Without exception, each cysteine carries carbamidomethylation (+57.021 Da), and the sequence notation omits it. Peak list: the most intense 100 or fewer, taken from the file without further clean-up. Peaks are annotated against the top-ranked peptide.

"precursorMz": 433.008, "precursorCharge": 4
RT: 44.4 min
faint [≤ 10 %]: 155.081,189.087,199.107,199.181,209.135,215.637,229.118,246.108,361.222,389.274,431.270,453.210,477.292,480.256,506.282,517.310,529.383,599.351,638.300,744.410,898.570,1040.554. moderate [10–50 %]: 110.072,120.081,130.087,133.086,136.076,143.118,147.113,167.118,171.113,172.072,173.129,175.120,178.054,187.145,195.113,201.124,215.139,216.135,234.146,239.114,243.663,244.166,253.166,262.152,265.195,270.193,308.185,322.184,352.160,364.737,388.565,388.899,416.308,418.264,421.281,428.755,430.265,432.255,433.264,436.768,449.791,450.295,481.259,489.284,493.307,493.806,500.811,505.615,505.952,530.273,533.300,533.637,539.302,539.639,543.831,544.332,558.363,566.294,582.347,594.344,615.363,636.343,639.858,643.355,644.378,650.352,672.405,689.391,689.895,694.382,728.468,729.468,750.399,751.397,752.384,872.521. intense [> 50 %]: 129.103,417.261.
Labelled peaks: 147.113 y1, 234.146 y2, 430.265 y4, 215.637 y4++, 558.363 y5, 728.468 y7, 364.737 y7++, 421.281 y8++, 898.570 y9, 449.791 y9++, 493.307 y10++, 543.831 y11++, 270.193 b2, 417.261 b3, 209.135 b3++, 643.355 b5, 322.184 b5++, 744.410 b6, 129.103 y1-H2O, 130.087 y1-NH3, 216.135 y2-H2O, 599.351 y12-H2O++, 253.166 b2-NH3, 1040.554 b10-H2O, 615.363 a5, 428.755 precursor-NH3++++, 246.108 int(TSG), 530.273 int(RFPE), 120.081 imm F, 418.264 b3 isotope, 431.270 y4 isotope, 450.295 y9++ isotope, 493.806 y10++ isotope, 544.332 y11++ isotope, 729.468 y7 isotope
Candidate peptides:
  IRFPETSGIGIKPVSK, probability 0.99
PTMs: none
Formula: C79H133N21O22
Monoisotopic mass: 1727.9934 Da
Cleavages seen: 11 of 15
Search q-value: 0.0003
Protein match: Isocitrate dehydrogenase [NADP] (icd, A0ABT6TD27)
Neutral mass: 1728.003 Da

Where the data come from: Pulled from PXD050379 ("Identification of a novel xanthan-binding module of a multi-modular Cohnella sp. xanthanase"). The sample was sourced from Cohnella sp. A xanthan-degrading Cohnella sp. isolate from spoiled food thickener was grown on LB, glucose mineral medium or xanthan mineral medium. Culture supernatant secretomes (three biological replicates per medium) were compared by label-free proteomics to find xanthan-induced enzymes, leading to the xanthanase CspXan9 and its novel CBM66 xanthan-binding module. Sample conditions: strain: 56 VKM B-36720; genome: JAZDQE000000000; material: culture supernatant (secretome); extract: in-gel tryptic digest. Proteins were subjected to digestion with trypsin. How were the spectra acquired? On Q Exactive HF, using HCD.